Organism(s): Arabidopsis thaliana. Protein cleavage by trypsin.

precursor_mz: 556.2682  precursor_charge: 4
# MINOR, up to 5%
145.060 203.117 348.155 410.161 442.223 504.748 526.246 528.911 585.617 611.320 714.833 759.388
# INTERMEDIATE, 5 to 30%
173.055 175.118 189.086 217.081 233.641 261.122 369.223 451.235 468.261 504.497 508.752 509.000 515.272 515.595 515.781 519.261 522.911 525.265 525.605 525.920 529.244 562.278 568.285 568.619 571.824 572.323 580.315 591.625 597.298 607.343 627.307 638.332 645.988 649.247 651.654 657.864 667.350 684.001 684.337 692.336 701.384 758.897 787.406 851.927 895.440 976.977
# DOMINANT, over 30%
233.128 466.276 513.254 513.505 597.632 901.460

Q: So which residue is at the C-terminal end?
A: Arginine (R)

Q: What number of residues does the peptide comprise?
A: A total of 21 residues.

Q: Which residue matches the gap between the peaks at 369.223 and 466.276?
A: The residue mass of proline (P) is 97.053, which matches the gap of 97.053.

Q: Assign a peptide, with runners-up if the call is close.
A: GDPYSEGDSTALKPHSNPPPR (near certain)

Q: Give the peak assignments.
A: a2 at 145.060, b2 at 173.055, y1 at 175.118, ST internal at 189.086, SE internal at 217.081, PY-CO internal at 233.128, y4++ at 233.641, PY internal at 261.122, PYS internal at 348.155, y3 at 369.223, y8-H2O++ at 442.223, y8++ at 451.235, y4 at 466.276, y19++++ at 513.254, y19++++ isotope at 513.505, y16+++ at 568.285, y16+++ isotope at 568.619, y10++ at 571.824, y10++ isotope at 572.323, y5 at 580.315, y17+++ at 597.298, y17+++ isotope at 597.632, y11++ at 607.343, b6 at 649.247, y18+++ at 651.654, y12++ at 657.864, y6 at 667.350, y19+++ at 684.001, y19+++ isotope at 684.337, y13++ at 701.384, y14++ at 758.897, y15++ at 787.406, y16++ at 851.927, y17++ at 895.440, y8 at 901.460, y18++ at 976.977